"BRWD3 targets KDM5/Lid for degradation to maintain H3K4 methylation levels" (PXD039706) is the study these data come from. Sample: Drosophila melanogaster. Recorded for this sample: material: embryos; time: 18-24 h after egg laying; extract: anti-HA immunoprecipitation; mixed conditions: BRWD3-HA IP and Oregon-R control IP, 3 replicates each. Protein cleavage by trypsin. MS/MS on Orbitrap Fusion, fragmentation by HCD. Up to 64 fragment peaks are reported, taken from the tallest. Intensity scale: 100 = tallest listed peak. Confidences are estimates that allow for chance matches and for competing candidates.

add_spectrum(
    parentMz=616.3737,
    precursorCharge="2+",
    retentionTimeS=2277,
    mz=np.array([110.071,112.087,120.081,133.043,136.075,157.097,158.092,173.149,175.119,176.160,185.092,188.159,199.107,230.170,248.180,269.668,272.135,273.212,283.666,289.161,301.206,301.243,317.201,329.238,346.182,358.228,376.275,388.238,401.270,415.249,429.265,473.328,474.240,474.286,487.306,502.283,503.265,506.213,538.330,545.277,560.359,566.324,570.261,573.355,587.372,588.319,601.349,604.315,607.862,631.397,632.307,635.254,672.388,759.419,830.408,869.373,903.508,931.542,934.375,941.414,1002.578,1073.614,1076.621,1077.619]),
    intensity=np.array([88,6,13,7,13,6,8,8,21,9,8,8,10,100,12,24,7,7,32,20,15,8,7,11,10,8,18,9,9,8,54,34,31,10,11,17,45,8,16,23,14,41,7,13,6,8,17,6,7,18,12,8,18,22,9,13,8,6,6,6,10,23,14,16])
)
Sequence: [TMT6plex]-ANSVASPK[TMT6plex]
How sure: 99%
Close rivals: nothing close
Modifications: a TMT 6/10/11-plex tag on the N-terminus and a TMT 6/10/11-plex tag on K8
Molecular formula: C48[13C]8H96N12[15N]2O16
Calculated mass: 1230.7338 Da
Error: -0.8 ppm
Intensity explained: 30%
Backbone bonds with an ion: 7 of 7
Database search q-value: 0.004
Protein: Hat-trick, isoform D (htk, Q9VWP5)
Organism: Drosophila melanogaster
Neutral mass: 1230.733 Da
Order taken from the database: none
Peak identities: whole tag (230.170); a(1) (273.212); b(1) (301.206); y(1) (376.275); b(2) (415.249); y(2) (473.328); a(3) (474.286); b(3) (502.283); y(3) (560.359); a(4) (573.355); b(4) (601.349); parent-NH3 2+ (607.862); y(4) (631.397); b(5) (672.388); b(6) (759.419); y(7) (931.542)